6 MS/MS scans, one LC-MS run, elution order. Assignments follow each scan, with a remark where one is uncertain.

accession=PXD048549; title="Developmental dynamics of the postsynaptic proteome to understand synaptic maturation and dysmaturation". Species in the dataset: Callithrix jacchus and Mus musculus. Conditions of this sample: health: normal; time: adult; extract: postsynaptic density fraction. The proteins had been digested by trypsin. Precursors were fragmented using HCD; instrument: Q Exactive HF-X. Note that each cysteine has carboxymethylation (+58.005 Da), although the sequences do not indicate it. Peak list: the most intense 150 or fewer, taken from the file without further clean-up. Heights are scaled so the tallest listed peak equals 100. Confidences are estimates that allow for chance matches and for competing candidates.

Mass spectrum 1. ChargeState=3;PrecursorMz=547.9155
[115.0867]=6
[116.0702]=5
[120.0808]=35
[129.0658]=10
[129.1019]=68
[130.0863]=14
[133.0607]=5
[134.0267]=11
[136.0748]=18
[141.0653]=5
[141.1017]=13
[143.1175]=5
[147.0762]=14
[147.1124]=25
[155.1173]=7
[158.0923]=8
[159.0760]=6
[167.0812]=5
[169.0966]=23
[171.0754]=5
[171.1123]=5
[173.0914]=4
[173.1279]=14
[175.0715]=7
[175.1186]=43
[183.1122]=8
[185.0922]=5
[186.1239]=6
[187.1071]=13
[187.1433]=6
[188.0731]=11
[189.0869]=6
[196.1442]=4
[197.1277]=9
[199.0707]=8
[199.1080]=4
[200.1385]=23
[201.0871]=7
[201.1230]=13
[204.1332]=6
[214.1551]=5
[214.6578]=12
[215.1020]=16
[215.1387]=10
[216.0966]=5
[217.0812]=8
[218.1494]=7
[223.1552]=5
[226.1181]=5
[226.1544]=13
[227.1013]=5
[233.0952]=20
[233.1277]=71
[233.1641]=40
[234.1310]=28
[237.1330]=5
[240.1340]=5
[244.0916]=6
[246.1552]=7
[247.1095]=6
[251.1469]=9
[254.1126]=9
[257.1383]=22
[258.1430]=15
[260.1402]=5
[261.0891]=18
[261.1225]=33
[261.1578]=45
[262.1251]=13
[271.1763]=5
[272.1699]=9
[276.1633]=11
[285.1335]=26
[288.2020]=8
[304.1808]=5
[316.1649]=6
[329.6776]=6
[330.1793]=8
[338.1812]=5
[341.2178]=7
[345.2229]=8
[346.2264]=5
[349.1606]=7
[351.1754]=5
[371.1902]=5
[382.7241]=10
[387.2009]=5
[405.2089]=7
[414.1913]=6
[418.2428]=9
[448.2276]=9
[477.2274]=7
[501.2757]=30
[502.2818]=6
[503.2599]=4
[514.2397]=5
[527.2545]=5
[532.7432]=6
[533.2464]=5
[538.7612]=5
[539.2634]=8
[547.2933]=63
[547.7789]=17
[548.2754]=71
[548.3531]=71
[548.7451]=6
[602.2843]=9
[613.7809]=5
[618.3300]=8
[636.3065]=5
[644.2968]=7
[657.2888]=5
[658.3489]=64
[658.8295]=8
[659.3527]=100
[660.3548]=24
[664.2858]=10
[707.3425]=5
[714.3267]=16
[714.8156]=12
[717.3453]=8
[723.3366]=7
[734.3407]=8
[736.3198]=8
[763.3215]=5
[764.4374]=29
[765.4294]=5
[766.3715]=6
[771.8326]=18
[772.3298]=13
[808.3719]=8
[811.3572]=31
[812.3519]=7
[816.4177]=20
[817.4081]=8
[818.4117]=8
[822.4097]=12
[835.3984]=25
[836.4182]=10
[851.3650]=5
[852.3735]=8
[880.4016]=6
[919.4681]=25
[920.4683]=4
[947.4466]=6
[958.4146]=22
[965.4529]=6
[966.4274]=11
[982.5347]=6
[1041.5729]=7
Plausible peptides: {"VDNSSLTGESEPQTR with a sodium ion in place of a proton (+21.982 Da) (unlocalised)": "40%"}
Assignments: 158.0923 = y1-NH3+ | 175.1186 = y1+ | 187.1071 = a2+ | 215.1020 = b2+ | 251.1469 = y4++ | 276.1633 = y2+ | 387.2009 = y3-NH3+ | 501.2757 = y4+ | 502.2818 = y4+ 13C | 613.7809 = y11++ | 657.2888 = y12++ | 714.3267 = y13++ | 717.3453 = b7+ | 763.3215 = y14-NH3++ | 771.8326 = y14++ | 772.3298 = y14++ 13C | 851.3650 = y7-NH3+

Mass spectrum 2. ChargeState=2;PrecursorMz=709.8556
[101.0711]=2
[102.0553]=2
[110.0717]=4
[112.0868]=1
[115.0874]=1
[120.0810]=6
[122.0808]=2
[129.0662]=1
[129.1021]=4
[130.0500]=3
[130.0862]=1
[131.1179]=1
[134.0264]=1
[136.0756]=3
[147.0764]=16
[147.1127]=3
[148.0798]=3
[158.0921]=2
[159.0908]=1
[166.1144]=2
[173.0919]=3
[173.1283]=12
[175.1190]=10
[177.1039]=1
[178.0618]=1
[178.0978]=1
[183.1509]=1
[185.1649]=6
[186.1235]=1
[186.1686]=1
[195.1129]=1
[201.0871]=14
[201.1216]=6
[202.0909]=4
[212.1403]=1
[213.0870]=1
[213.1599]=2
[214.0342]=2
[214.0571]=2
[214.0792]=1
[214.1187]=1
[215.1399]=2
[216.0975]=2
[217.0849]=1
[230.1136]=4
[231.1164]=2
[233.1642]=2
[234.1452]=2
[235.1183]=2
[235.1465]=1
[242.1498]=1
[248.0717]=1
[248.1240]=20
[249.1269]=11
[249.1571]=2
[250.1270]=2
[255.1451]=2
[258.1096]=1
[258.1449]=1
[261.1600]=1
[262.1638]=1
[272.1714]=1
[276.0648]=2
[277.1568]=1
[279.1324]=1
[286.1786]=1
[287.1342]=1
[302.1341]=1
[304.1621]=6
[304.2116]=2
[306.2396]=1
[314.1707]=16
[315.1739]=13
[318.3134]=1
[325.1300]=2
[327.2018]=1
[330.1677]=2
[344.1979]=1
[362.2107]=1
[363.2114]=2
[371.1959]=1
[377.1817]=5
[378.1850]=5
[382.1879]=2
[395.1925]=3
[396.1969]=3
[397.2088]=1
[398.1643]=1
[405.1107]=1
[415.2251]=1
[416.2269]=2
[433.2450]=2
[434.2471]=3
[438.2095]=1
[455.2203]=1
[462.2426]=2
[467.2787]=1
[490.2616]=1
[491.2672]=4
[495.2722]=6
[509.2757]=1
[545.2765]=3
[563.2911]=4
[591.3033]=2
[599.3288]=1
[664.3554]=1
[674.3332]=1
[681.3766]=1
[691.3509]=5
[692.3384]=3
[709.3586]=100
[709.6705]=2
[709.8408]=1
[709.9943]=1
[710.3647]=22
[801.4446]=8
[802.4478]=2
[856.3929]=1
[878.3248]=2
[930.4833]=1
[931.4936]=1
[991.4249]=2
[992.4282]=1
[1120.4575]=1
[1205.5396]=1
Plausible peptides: {"LVNCEPIGTQASK as its M+1 isotope": "90%"}
Taxon: Callithrix jacchus
Assignments: 101.0711 = imm. Q | 102.0553 = imm. E | 129.1021 = y1-H2O+ | 130.0862 = y1-NH3+ | 147.1127 = y1+ | 185.1649 = a2+ | 186.1686 = a2+ 13C | 213.1599 = b2+ | 234.1452 = y2+ | 235.1465 = y2+ 13C | 327.2018 = b3+ | 415.2251 = y4-H2O+ | 433.2450 = y4+ | 591.3033 = y6+ | 801.4446 = y8+ | 802.4478 = y8+ 13C | 930.4833 = y9+ | 931.4936 = y9+ 13C | 1205.5396 = y11+

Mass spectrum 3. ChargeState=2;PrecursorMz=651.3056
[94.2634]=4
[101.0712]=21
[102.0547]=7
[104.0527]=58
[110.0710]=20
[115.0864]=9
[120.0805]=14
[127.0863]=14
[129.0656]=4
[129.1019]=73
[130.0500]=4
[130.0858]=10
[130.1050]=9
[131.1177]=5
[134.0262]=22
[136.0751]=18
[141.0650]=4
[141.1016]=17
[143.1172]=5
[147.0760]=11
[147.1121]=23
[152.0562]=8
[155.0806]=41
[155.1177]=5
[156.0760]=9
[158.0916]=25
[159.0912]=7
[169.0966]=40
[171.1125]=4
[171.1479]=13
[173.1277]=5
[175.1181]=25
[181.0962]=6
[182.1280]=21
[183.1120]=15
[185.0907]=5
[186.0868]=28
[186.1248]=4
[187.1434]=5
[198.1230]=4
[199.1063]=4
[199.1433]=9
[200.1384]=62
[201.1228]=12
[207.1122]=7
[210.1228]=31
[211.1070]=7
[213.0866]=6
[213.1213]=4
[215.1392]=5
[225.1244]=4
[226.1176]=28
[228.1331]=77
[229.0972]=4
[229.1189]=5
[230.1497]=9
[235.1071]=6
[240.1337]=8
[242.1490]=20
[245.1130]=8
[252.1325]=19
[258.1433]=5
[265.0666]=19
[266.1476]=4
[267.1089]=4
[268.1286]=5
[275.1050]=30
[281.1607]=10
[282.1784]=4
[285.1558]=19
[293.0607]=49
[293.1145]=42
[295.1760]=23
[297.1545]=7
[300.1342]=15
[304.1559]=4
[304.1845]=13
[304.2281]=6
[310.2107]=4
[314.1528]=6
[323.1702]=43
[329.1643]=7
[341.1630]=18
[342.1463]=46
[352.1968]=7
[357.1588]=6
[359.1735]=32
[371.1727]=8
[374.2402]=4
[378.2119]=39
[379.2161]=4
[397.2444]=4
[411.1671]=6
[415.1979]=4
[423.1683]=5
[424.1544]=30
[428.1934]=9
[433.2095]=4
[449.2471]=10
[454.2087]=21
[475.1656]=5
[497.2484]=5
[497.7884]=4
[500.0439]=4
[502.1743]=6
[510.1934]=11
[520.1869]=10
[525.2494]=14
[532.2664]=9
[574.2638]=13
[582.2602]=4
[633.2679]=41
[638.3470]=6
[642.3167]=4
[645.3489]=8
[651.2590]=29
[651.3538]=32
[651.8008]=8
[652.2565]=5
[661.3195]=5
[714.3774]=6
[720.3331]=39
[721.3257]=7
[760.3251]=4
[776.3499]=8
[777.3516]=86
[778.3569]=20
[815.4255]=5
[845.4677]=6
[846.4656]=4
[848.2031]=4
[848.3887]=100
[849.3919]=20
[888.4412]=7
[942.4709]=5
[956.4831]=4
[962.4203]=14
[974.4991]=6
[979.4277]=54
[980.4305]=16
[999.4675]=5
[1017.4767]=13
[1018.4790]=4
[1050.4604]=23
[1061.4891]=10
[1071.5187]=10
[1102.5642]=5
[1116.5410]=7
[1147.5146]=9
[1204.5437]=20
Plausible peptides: {"PGPAMAGPLSSCR": "99%"}
Error: +4.8 ppm
Taxon: Callithrix jacchus
Assignments: 104.0527 = imm. M | 127.0863 = a2+ | 155.0806 = b2+ | 158.0916 = y1-NH3+ | 175.1181 = y1+ | 226.1176 = internal GPA | 252.1325 = b3+ | 295.1760 = a4+ | 300.1342 = internal PAM | 323.1702 = b4+ | 357.1588 = internal GPAM | 371.1727 = internal PAMA | 423.1683 = y3+ | 428.1934 = internal PAMAG | 454.2087 = b5+ | 497.2484 = a6+ | 510.1934 = y4+ | 525.2494 = b6+ | 574.2638 = y11++ | 582.2602 = b7+ | 720.3331 = y6+ | 760.3251 = y7-NH3+ | 777.3516 = y7+ | 778.3569 = y7+ 13C | 848.3887 = y8+ | 849.3919 = y8+ 13C | 979.4277 = y9+ | 980.4305 = y9+ 13C | 1050.4604 = y10+ | 1147.5146 = y11+ | 1204.5437 = y12+

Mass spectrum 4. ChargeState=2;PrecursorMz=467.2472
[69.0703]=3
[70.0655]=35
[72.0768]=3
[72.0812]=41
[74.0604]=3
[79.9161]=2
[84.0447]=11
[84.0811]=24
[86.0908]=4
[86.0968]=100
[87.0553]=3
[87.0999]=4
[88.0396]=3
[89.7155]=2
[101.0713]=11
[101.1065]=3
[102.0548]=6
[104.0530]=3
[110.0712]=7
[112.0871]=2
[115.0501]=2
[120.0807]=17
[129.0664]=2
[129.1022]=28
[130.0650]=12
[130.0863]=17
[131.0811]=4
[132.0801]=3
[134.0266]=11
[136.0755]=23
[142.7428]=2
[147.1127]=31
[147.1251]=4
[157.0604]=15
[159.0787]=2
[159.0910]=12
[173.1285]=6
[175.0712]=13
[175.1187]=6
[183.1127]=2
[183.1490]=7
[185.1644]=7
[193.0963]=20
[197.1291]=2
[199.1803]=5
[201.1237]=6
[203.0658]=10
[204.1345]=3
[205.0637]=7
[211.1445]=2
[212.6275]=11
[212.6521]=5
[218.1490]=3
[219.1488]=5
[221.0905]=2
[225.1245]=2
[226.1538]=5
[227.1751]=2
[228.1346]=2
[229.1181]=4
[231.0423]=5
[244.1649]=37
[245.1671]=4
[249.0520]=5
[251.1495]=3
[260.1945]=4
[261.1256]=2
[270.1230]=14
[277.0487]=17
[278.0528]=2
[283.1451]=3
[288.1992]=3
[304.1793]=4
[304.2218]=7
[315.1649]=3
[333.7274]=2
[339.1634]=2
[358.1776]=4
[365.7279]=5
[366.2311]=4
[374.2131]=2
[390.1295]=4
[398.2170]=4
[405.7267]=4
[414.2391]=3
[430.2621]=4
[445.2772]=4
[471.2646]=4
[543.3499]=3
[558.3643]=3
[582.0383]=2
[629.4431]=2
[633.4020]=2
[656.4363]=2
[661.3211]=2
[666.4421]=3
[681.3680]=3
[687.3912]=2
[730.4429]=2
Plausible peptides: {"CDLISVPK as its M+1 isotope": "90%"}
Taxon: Callithrix jacchus
Assignments: 70.0655 = imm. P | 72.0812 = imm. V | 84.0811 = imm. K-NH3 | 86.0968 = imm. L/I | 87.0999 = imm. L/I 13C | 88.0396 = imm. D | 101.1065 = imm. K | 129.1022 = y1-H2O+ | 130.0863 = y1-NH3+ | 134.0266 = a1+ | 147.1127 = y1+ | 173.1285 = internal IS-CO | 183.1127 = internal IS-H2O | 197.1291 = internal VP | 199.1803 = internal LI-CO | 201.1237 = internal IS | 226.1538 = y2-H2O+ | 227.1751 = internal LI | 229.1181 = internal DL | 244.1649 = y2+ | 245.1671 = y2+ 13C | 249.0520 = a2+ | 277.0487 = b2+ | 278.0528 = b2+ 13C | 390.1295 = b3+ | 430.2621 = y4+ | 543.3499 = y5+ | 656.4363 = y6+

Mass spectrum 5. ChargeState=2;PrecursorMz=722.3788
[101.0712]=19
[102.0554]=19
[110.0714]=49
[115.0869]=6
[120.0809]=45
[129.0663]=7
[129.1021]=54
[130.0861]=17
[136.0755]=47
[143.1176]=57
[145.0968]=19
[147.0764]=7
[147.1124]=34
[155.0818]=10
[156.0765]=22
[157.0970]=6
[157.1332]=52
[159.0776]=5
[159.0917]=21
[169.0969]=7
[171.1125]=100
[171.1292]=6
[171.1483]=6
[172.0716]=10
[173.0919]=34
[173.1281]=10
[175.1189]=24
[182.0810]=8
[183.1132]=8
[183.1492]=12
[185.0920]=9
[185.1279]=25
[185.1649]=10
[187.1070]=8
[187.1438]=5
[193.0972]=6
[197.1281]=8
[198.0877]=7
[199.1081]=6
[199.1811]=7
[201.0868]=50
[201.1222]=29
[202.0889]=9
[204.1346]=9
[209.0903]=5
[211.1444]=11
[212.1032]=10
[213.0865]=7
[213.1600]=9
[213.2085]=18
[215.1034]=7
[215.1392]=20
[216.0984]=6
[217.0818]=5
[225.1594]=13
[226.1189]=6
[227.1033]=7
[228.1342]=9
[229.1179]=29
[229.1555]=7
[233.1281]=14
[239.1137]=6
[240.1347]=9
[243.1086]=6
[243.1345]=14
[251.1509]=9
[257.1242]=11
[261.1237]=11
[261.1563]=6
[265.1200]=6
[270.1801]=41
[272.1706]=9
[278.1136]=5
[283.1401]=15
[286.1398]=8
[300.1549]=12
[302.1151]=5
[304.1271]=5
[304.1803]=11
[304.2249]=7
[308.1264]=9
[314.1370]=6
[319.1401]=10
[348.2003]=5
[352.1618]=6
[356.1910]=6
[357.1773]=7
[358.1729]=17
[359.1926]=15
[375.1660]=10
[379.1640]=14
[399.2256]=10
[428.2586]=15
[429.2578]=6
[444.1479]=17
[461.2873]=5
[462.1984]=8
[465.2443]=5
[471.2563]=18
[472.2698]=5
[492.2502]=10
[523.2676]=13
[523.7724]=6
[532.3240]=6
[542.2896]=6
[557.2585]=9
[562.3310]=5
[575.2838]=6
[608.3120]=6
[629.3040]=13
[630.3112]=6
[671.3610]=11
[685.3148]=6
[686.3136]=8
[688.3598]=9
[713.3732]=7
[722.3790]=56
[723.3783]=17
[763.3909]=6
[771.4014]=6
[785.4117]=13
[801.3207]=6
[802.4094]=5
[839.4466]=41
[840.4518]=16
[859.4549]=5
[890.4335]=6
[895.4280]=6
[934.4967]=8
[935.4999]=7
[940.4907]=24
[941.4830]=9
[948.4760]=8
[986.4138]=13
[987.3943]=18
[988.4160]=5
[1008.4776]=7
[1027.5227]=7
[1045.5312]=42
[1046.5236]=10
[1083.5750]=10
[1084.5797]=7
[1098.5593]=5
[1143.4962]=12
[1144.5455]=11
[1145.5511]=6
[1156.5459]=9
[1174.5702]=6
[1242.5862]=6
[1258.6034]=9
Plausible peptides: {"ALN[+0.9840]GFTPLHIACK": "70%", "ALNGFTPLHIACK as its M+1 isotope": "20%"}
Deamidation and a 13C precursor both add about 1 Da.
Assignments (top candidate): 110.0714 = imm. H | 120.0809 = imm. F | 129.1021 = y1-H2O+ | 130.0861 = y1-NH3+ | 147.1124 = y1+ | 157.1332 = a2+ | 185.1279 = b2+ | 286.1398 = internal LN[+0.9840]G | 300.1549 = b3+ | 308.1264 = y2+ | 348.2003 = internal PLH | 357.1773 = b4+ | 379.1640 = y3+ | 461.2873 = internal PLHI | 492.2502 = y4+ | 532.3240 = internal PLHIA | 629.3040 = y5+ | 630.3112 = y5+ 13C | 685.3148 = b7-NH3+ | 839.4466 = y7+ | 840.4518 = y7+ 13C | 940.4907 = y8+ | 1242.5862 = y11-NH3+

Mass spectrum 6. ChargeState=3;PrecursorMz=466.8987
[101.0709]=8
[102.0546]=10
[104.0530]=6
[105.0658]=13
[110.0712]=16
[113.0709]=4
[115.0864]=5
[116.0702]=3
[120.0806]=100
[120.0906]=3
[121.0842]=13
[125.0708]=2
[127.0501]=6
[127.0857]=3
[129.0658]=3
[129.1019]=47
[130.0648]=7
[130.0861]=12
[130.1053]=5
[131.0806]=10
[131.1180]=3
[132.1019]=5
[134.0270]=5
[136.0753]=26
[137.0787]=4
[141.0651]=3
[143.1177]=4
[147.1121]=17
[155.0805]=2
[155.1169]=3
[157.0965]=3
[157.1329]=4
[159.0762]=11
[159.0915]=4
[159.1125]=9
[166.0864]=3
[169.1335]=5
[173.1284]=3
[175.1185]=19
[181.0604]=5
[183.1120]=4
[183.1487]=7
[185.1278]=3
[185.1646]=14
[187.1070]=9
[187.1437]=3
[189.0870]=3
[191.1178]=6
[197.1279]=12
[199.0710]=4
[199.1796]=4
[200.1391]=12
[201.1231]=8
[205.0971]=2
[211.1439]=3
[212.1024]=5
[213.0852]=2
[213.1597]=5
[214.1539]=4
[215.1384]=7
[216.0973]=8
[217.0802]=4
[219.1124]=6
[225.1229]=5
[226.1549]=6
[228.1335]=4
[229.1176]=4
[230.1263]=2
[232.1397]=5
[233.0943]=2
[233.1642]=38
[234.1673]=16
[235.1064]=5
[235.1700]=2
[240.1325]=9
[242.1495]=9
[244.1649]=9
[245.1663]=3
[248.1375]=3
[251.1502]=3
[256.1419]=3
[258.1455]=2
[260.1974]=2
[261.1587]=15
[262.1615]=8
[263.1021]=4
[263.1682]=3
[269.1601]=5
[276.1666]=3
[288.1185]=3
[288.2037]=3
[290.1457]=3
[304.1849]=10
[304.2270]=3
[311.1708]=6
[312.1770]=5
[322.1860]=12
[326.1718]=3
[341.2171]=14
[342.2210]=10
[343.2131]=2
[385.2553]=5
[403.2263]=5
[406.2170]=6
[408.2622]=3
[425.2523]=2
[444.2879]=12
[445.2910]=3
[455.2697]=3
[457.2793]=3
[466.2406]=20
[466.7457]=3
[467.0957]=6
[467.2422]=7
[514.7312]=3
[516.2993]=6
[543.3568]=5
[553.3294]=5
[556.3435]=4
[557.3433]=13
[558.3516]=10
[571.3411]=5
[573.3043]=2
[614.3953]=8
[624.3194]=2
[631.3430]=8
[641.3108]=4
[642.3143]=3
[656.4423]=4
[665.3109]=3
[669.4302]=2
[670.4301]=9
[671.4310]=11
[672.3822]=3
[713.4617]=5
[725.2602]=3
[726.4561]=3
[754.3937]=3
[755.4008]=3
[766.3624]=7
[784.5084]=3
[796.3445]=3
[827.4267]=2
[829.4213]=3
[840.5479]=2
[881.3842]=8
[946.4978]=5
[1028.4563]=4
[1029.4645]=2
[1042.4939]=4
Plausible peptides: {"ASVLFDTMQHHL": "85%"}
Error: -1.4 ppm
Taxon: Callithrix jacchus
Assignments: 101.0709 = imm. Q | 104.0530 = imm. M | 110.0712 = imm. H | 120.0806 = imm. F | 121.0842 = imm. F 13C | 131.0806 = a2+ | 132.1019 = y1+ | 141.0651 = b2-H2O+ | 159.0762 = b2+ | 240.1325 = b3-H2O+ | 251.1502 = y2-H2O+ | 258.1455 = b3+ | 269.1601 = y2+ | 406.2170 = y3+ | 514.7312 = y8++ | 665.3109 = y5+ | 766.3624 = y6+ | 881.3842 = y7+ | 1028.4563 = y8+ | 1029.4645 = y8+ 13C